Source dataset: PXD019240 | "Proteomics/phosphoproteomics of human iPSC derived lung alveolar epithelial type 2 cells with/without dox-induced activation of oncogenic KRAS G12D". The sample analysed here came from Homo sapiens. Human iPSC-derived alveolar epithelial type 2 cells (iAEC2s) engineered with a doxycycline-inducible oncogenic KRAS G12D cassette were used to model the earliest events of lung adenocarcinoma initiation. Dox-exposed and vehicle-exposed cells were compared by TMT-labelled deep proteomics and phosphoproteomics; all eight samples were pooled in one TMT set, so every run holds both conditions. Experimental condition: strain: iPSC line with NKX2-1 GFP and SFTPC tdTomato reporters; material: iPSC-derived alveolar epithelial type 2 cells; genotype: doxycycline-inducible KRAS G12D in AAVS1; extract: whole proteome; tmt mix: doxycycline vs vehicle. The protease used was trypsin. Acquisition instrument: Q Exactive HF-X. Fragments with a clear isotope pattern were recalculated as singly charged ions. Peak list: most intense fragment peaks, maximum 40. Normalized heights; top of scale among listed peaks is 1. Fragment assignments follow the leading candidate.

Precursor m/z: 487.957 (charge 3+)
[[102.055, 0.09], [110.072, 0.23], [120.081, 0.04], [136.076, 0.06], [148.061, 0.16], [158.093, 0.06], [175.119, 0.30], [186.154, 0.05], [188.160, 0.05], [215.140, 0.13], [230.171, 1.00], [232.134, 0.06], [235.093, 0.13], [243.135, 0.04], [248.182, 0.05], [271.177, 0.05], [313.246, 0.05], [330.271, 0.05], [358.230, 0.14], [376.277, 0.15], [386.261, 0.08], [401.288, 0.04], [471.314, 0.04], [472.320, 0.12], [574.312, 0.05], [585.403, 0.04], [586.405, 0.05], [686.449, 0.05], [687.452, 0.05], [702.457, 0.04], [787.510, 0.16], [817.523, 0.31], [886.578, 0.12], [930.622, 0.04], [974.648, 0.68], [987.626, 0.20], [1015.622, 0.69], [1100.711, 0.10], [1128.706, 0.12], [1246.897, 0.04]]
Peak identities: y1 148.061; y2 235.093; b3 787.510; b4 886.578; b5 1015.622; b6 1128.706; a5 987.626; a6 1100.711; imm(E) 102.055; cleaved tag 230.171
Interpretation: [TMT6plex]-AK[TMT6plex]EVELVSE - 0.99
Modifications: a TMT 6/10/11-plex tag on the N-terminus and a TMT 6/10/11-plex tag on K2 | Molecular formula: C59[13C]8H114N12[15N]2O21 | Monoisotopic mass: 1460.8492 Da | Explained intensity: 47% | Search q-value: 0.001